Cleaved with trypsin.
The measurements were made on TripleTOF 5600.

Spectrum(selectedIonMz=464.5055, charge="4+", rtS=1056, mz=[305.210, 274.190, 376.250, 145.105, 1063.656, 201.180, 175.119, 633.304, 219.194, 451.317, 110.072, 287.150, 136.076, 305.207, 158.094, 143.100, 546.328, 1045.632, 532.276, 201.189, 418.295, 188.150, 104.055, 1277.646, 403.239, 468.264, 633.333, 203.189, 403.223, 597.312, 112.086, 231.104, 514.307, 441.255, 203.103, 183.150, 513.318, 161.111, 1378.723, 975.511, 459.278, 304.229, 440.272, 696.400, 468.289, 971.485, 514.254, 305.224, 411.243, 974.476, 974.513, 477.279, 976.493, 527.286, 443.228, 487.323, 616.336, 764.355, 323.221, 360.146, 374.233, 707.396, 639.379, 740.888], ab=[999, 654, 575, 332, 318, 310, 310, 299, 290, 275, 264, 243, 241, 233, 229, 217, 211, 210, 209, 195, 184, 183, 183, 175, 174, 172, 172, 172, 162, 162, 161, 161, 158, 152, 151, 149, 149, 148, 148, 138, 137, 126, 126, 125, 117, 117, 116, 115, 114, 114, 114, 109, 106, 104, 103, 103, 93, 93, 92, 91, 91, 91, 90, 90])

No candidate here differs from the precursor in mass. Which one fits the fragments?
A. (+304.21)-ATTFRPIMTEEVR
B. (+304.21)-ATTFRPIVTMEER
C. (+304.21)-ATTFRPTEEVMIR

(+304.21)-ATTFRPIMTEEVR, candidate A. Matched b and y ions by option: 11 for A, 8 for B and 6 for C.

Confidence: 90%
Fragment assignments: whole tag at 305.210, y2 at 274.190, b1 at 376.250, y1 at 175.119, y1-NH3 at 158.094, b7++ at 546.328, y4 at 532.276, Imm-M at 104.055, y10 at 1277.646, y3 at 403.223, Imm-R-NH3 at 112.086, b5++ at 441.255, y11 at 1378.723, y8 isotope at 975.511, y4-H2O at 514.254, y8 at 974.513, internal-PIMT at 443.228, y6 at 764.355, b4-H2O at 707.396